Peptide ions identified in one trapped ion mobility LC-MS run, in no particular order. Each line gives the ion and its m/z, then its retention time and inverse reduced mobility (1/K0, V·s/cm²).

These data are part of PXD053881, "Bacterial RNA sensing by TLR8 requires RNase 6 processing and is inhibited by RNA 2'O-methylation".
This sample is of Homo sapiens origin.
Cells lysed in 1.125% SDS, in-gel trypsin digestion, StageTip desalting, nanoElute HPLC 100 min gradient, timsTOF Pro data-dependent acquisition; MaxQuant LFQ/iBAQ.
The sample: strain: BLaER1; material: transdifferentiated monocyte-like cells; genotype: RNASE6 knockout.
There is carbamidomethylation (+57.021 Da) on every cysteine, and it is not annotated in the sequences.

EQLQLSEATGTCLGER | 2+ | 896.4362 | 51.3 min | 1.093
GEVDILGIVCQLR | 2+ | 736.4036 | 87.3 min | 1.001
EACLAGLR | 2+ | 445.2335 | 24.0 min | 0.800
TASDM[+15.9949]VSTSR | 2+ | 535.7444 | 5.9 min | 0.821
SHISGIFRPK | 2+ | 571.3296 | 14.1 min | 0.922
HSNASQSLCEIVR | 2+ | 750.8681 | 27.8 min | 1.004
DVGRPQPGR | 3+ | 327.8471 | 5.7 min | 0.688
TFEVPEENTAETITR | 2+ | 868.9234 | 54.8 min | 1.082
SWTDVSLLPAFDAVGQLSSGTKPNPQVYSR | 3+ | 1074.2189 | 88.0 min | 1.081
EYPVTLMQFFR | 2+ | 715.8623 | 87.6 min | 0.990
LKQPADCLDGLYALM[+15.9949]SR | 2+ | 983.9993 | 67.4 min | 1.145
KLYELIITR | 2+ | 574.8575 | 48.5 min | 0.908
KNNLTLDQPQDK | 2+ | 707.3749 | 12.9 min | 0.965
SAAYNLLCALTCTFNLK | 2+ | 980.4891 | 93.9 min | 1.168
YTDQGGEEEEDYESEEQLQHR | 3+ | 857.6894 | 29.7 min | 1.011
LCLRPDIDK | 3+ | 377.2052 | 29.9 min | 0.746
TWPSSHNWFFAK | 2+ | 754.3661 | 66.7 min | 1.017
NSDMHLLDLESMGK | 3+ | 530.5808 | 64.4 min | 0.778
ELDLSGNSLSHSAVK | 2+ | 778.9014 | 38.0 min | 1.080
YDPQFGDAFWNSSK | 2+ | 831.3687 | 70.8 min | 1.059
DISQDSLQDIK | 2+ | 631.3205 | 43.3 min | 0.954
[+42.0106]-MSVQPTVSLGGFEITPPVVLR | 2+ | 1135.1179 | 92.2 min | 1.239
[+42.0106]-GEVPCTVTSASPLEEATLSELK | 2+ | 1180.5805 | 81.6 min | 1.318
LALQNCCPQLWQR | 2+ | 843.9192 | 61.4 min | 1.060
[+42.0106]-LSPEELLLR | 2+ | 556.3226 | 76.7 min | 0.890
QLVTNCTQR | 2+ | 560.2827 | 8.8 min | 0.883
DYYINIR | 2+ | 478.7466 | 48.4 min | 0.860
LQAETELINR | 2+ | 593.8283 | 34.9 min | 0.914
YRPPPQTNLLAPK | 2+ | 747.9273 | 34.0 min | 0.993
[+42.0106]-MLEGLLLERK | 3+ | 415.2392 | 36.6 min | 0.755
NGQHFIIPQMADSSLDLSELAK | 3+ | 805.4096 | 82.9 min | 0.957
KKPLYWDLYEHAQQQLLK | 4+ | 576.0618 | 91.2 min | 0.856